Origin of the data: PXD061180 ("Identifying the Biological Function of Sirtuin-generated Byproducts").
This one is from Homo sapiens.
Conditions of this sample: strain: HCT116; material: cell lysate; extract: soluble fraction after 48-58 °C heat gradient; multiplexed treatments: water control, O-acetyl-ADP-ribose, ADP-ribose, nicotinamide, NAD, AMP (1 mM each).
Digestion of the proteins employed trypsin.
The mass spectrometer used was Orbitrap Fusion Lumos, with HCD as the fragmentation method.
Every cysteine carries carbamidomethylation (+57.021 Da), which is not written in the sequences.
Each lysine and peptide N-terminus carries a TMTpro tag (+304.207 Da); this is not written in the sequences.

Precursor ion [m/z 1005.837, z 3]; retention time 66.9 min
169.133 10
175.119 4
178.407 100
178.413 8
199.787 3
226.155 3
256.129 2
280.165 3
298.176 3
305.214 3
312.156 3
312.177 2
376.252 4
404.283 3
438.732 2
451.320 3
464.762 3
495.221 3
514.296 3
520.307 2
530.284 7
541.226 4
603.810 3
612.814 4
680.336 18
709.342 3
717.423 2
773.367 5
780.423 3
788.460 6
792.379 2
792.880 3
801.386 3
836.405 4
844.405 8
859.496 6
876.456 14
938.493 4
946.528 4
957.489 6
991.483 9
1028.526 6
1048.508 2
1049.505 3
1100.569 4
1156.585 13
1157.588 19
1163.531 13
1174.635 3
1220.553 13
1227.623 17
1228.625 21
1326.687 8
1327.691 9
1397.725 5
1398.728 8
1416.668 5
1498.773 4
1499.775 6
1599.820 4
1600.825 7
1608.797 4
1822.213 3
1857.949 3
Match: AGSCPVDGDGPVTTAVAGAALAQDAFHR, probability 0.99
Mods: only the fixed ones
Chemical formula: C122[13C]7H204N36[15N]2O43S
Calculated mass: 3014.4841 Da
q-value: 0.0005
Taxon: Homo sapiens
Measured neutral mass: 3014.489 Da
Order taken from the database: G2-S3, P5-V6, P11-V12, G18-A19, Q23-D24, A25-F26
Assignments:
  175.119 y1
  312.177 y2
  530.284 y4
  773.367 y6
  844.405 y7
  957.489 y8
  1028.526 y9
  1156.585 y11
  1227.623 y12
  1326.687 y13
  1397.725 y14
  1498.773 y15
  1599.820 y16
  376.252 b1
  520.307 b3
  680.336 b4
  876.456 b6
  991.483 b7
  1048.508 b8
  1163.531 b9
  1220.553 b10
  1416.668 b12
  280.165 int. PVT-H2O
  298.176 int. PVT
  312.156 int. PVD
  541.226 int. PVDGDG
  305.214 cleaved tag
  1157.588 y11+i
  1228.625 y12+i
  1327.691 y13+i
  1398.728 y14+i
  1499.775 y15+i
  1600.825 y16+i